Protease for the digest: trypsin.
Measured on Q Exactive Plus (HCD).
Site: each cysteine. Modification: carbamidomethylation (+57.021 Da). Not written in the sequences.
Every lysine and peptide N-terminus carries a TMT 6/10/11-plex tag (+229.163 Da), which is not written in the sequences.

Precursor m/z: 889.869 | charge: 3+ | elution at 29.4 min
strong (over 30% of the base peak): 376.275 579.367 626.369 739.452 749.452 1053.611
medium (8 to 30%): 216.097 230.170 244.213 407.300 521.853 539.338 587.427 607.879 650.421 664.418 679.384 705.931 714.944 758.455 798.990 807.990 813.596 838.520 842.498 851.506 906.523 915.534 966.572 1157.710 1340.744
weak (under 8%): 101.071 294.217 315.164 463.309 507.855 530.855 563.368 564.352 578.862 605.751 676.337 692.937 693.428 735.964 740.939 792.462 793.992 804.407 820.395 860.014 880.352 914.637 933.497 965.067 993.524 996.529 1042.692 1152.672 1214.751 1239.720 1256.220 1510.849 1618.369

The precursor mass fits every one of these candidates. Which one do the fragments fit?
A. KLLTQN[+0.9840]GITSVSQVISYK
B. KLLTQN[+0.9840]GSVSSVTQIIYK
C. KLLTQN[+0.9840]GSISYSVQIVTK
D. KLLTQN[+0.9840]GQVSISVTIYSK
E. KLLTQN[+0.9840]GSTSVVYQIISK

A - KLLTQN[+0.9840]GITSVSQVISYK. Looking at matched b and y ions, we get 29 for A, 14 for B, 13 for C, 17 for D and 14 for E.

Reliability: 99%
Fragment annotation: 101.071 immonium Q, 216.097 int SQ, 230.170 intact tag, 294.217 b1++, 315.164 int VSQ, 376.275 y1+, 407.300 b3++, 521.853 b5++, 539.338 y2+, 579.367 b6++, 587.427 b1+, 607.879 b7++, 626.369 y3+, 664.418 b8++, 705.931 b9-H2O++, 714.944 b9++, 739.452 y4+, 749.452 b10-H2O++, 758.455 b10++, 798.990 b11-H2O++, 807.990 b11++, 813.596 b3+, 838.520 y5+, 842.498 b12-H2O++, 851.506 b12++, 906.523 b13-H2O++, 914.637 b4+, 915.534 b13++, 965.067 b14++, 966.572 y6+, 1042.692 b5+, 1053.611 y7+, 1152.672 y8+, 1157.710 b6+, 1214.751 b7+, 1239.720 y9+, 1340.744 y10+, 1510.849 y12+